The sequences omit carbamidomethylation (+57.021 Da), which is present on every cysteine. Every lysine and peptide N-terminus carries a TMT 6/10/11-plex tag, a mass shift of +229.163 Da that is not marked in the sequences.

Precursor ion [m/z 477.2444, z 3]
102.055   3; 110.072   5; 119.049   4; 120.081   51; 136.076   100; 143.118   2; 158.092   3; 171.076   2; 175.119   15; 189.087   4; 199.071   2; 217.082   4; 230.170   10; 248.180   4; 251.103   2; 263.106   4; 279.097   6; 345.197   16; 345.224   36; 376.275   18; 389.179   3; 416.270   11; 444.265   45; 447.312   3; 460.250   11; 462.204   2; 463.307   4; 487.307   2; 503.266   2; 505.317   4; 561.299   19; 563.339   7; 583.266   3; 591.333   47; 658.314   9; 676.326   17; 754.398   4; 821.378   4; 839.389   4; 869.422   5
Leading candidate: DVFYDTDGIR
Chance of being right: 99%
Monoisotopic mass: 1428.7088 Da; Precursor mass error: +1.8 ppm; Cleavages seen: 8 of 9; Protein's organism: Oceanidesulfovibrio marinus; Precursor neutral mass: 1428.711 Da; Residues the ladder does not order: G8-I9
Marked peaks:
imm Y 136.08
imm F 120.08
b3 591.33
b2 444.27
y3 345.22
y5 561.30
y6 676.33
b1 345.20
y1 175.12
y4 460.25
a2 416.27
cleaved tag 230.17
y6-H2O 658.31
a3 563.34
internal-YD 279.10
b5 869.42
b4 754.40
y7 839.39
internal-DT 217.08
y7-H2O 821.38
internal-DT-CO 189.09
y1-NH3 158.09
internal-DT-H2O 199.07
internal-YD-CO 251.10

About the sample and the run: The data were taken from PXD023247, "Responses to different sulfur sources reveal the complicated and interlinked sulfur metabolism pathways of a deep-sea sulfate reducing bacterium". The sample comes from Oceanidesulfovibrio marinus. Protein digestion was performed with trypsin. Fragmentation by HCD; spectra measured on Q Exactive Plus.